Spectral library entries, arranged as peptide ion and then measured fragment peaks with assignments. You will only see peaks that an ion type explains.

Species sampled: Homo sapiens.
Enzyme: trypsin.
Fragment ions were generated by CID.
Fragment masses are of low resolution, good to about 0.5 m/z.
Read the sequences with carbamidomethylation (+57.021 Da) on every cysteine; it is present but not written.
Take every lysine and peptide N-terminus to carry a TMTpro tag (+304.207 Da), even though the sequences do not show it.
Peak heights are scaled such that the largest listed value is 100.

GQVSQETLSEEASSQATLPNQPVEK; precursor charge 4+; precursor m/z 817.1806
340.22	10	y3²⁺
388.72	11	y4²⁺
451.37	12	y1
452.33	2	y1 13C
558.34	100	y7²⁺
562.38	2	y2-H2O
580.38	14	y2
581.34	4	y2 13C
589.38	5	b3
614.84	16	y8²⁺
665.38	10	y9²⁺
679.46	4	y3
776.52	39	y4
777.49	13	y4 13C
799.50	16	y12-H2O²⁺
804.52	2	b5
904.57	3	y5
969.02	21	b16²⁺
1010.49	12	b17-H2O²⁺
1020.00	14	b17²⁺
1034.51	2	b7
1067.51	75	b18-H2O²⁺
1076.52	11	b18²⁺
1115.67	5	y7
1147.66	11	b8
1148.57	5	b8 13C
1363.68	2	b10
1563.80	2	b12
Confidence: 0.99

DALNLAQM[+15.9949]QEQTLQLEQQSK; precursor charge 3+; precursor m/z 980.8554
420.24	12	b1
451.32	66	y1
452.29	16	y1 13C
538.39	100	y2
539.35	33	y2 13C
604.40	20	b3
649.42	19	y3-NH3
666.45	51	y3
667.40	22	y3 13C
717.83	14	b10²⁺
718.41	39	b4
794.51	69	y4
795.51	37	y4 13C
831.57	52	b5
832.91	51	b12²⁺
879.97	27	b13-H2O²⁺
902.54	50	b6
903.51	36	b6 13C
906.53	27	y5-NH3
923.54	82	y5
1010.03	95	b15²⁺
1030.60	36	b7
1031.60	27	b7 13C
1036.61	64	y6
1037.62	43	y6 13C
1074.53	15	b16²⁺
1164.65	44	y7
1177.62	21	b8
1202.57	44	b18²⁺
1245.58	14	b19²⁺
1305.68	14	b9
1306.66	14	b9 13C
1434.76	15	b10
1776.87	20	b13
Confidence: 0.99

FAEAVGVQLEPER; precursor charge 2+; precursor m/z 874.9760
384.19	18	y3-NH3
401.17	51	y3
424.33	22	a1
452.32	44	b1
523.33	27	b2
530.27	17	y4
624.41	9	a3
643.41	14	y5
652.47	63	b3
723.42	73	b4
724.33	10	b4 13C
754.33	10	y6-NH3
771.44	27	y6
822.47	65	b5
865.99	36	prec-H2O²⁺
866.68	7	prec-NH3²⁺
879.48	22	b6
927.46	79	y8
928.40	29	y8 13C
950.61	8	a7
978.54	58	b7
1026.55	43	y9
1027.64	10	y9 13C
1097.58	61	y10
1098.60	21	y10 13C
1106.63	33	b8
1107.51	9	b8 13C
1208.62	11	y11-H2O
1219.68	27	b9
1226.67	43	y11
1227.60	10	y11 13C
1297.68	82	y12
1298.62	38	y12 13C
1348.77	100	b10
1349.76	22	b10 13C
1574.84	17	b12
1575.80	7	b12 13C
Confidence: 0.99

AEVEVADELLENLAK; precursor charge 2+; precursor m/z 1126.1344
451.28	62	y1
505.20	35	b2
522.35	35	y2
523.25	10	y2 13C
604.28	21	b3
635.54	15	y3
705.34	10	a4
733.37	73	b4
734.42	9	b4 13C
749.52	38	y4
750.41	17	y4 13C
814.45	12	b5-H2O
832.50	47	b5
861.48	12	y5-NH3
878.54	36	y5
903.52	67	b6
991.62	64	y6
992.50	20	y6 13C
1018.50	100	b7
1019.52	25	b7 13C
1104.74	46	y7
1105.55	16	y7 13C
1117.04	13	prec-H2O²⁺
1147.56	41	b8
1148.38	9	b8 13C
1215.75	19	y8-H2O
1233.77	51	y8
1234.66	18	y8 13C
1260.61	43	b9
1261.66	26	b9 13C
1348.77	34	y9
1373.76	57	b10
1374.62	32	b10 13C
1419.82	59	y10
1420.84	19	y10 13C
1502.78	59	b11
1503.77	34	b11 13C
1518.79	28	y11
1519.63	18	y11 13C
1616.84	33	b12
1617.87	20	b12 13C
1729.91	38	b13
1730.99	29	b13 13C
1746.89	19	y13
1747.96	11	y13 13C
1800.83	22	b14
1801.97	29	b14 13C
Confidence: 0.99